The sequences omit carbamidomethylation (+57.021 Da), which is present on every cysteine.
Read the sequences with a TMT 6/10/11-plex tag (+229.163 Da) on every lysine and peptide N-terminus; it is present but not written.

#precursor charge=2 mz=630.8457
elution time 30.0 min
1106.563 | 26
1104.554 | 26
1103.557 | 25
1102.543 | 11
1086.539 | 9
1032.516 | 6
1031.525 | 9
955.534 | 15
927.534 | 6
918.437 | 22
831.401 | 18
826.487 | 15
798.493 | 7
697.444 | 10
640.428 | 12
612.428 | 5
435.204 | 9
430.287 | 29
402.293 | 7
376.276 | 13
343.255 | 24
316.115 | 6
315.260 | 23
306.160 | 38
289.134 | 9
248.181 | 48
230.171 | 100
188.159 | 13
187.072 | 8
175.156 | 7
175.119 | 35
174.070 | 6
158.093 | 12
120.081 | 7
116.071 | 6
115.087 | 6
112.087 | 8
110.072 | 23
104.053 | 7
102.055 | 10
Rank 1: LSPLGEEMR
Estimated confidence: secure
Elemental formula: C51[13C]4H94N13[15N]O17S; Error: +1.7 ppm; Intensity explained: 64%; Bonds covered: 7 of 8; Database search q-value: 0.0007; Protein's organism: Homo sapiens; Measured neutral mass: 1259.677 Da
Peak annotations: 230.171 (intact tag) | 306.160 (y_2) | 175.119 (y_1) | 430.287 (b_2) | 343.255 (b_1) | 315.260 (a_1) | 918.437 (y_8) | 831.401 (y_7) | 955.534 (b_7) | 826.487 (b_6) | 640.428 (b_4) | 158.093 (y_1-NH3) | 697.444 (b_5) | 102.055 (E immonium) | 289.134 (y_2-NH3) | 435.204 (y_3) | 112.087 (R-NH3 immonium) | 187.072 (int(GE)) | 402.293 (a_2) | 798.493 (a_6) | 104.053 (M immonium) | 316.115 (int(GEE)) | 927.534 (a_7) | 612.428 (a_4)

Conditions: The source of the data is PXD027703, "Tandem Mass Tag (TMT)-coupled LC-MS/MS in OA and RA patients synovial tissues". The sample originates from Homo sapiens. Recorded for this sample: run type: fraction series; material: synovial tissue; mixed groups: rheumatoid arthritis pools and osteoarthritis pools; extract: high pH reversed-phase peptide fraction. Digestion of the proteins employed trypsin. Instrument: Q Exactive, HCD.